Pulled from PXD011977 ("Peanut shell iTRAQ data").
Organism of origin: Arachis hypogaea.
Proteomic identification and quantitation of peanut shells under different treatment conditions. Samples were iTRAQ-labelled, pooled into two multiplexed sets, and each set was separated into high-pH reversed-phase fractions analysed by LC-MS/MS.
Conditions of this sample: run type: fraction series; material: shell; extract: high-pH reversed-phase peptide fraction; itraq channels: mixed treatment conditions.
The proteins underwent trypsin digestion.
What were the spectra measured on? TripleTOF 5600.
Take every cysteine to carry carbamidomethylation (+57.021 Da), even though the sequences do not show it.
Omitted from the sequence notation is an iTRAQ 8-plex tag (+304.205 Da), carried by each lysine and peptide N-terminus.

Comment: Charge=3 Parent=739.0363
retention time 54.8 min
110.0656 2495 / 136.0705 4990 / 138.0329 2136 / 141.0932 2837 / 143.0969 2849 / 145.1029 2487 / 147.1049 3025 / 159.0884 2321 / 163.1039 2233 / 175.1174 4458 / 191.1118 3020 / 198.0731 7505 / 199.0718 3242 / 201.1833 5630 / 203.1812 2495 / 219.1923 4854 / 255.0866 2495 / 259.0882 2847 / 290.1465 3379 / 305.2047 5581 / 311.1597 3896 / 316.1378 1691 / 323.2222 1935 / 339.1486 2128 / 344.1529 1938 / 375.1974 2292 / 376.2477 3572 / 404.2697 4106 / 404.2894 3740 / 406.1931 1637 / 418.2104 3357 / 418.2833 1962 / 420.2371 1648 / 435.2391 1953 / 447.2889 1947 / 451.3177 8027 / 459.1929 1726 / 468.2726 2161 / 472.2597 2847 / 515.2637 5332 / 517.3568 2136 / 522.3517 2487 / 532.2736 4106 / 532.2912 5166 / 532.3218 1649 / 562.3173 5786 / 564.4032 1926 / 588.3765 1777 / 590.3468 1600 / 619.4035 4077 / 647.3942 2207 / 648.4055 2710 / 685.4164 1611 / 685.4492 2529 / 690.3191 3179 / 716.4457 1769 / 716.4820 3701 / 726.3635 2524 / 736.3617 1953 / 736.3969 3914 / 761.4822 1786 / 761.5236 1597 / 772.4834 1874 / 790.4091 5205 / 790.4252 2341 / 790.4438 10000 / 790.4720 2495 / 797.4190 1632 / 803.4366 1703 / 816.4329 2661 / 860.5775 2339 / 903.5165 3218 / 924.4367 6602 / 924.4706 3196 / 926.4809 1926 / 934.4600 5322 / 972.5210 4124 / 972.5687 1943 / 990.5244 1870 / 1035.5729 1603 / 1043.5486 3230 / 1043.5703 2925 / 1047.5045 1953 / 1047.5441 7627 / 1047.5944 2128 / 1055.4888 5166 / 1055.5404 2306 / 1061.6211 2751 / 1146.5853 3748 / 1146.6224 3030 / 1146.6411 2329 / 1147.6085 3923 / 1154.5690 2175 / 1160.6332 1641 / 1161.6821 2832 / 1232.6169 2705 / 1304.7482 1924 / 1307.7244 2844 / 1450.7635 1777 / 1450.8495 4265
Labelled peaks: y1 at 175.1174; b1 at 376.2477; y3-NH3 at 418.2104; y3 at 435.2391; b2 at 447.2889; y4-NH3 at 515.2637; y4 at 532.2912; b3 at 562.3173; b5 at 790.4252; b6 at 903.5165; y8 at 924.4367; b7-H2O at 972.5210; b7 at 990.5244; b8-H2O at 1043.5703; y9 at 1055.4888; y10 at 1154.5690; b9 at 1160.6332
Putative IDs:
1. AADLDISAVMGMGFPPYR [firm, 99%]
Chemical formula: C92[13C]7H155N24[15N]O28S2; Monoisotopic mass: 2214.1120 Da; Bond coverage: 12 of 17; Stretches of unproven order: L4-D5, G11-F14, P16-Y17